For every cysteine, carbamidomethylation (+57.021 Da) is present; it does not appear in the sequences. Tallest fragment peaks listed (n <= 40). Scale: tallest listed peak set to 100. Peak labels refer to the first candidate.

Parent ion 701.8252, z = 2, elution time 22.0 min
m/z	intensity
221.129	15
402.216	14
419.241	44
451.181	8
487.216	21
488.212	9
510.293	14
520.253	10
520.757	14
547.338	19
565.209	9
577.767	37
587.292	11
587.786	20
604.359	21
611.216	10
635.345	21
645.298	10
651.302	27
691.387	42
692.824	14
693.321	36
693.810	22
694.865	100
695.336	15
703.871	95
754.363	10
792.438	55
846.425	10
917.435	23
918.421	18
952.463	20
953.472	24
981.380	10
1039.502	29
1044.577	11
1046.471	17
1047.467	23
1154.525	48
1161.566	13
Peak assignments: 221.13 -> a2; 402.22 -> y3-NH3; 419.24 -> y3; 451.18 -> b4; 520.25 -> y9^2; 547.34 -> y4; 577.77 -> y10^2; 604.36 -> y5; 611.22 -> b5; 651.30 -> y11^2; 691.39 -> y6; 692.82 -> precursor-H2O^2; 693.32 -> precursor-NH3^2; 792.44 -> y7; 952.46 -> y8; 953.47 -> y8 M+1; 1039.50 -> y9; 1154.53 -> y10
Candidate sequences:
#1 TFDSCTSGKPFR [99%]
PTMs: only the fixed ones; Molecular formula: C60H91N17O20S; Calculated monoisotopic mass: 1401.6347 Da; Precursor mass error: +0.8 ppm; Matched intensity: 49%; Bond coverage: 9 of 11; Residues whose order the peaks leave open: P10-R12
Apparently also in the isolation window: NDKEYEDSYLK [z=2] - 487.22 -> b4; 510.29 -> y4; 754.36 -> y6; 981.38 -> b8; 1046.47 -> y8

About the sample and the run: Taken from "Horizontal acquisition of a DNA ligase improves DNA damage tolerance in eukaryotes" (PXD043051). The origin of the sample is Adineta vaga. Experimental condition: material: whole animal soluble protein extract. The protease here was trypsin. Instrument | timsTOF Pro.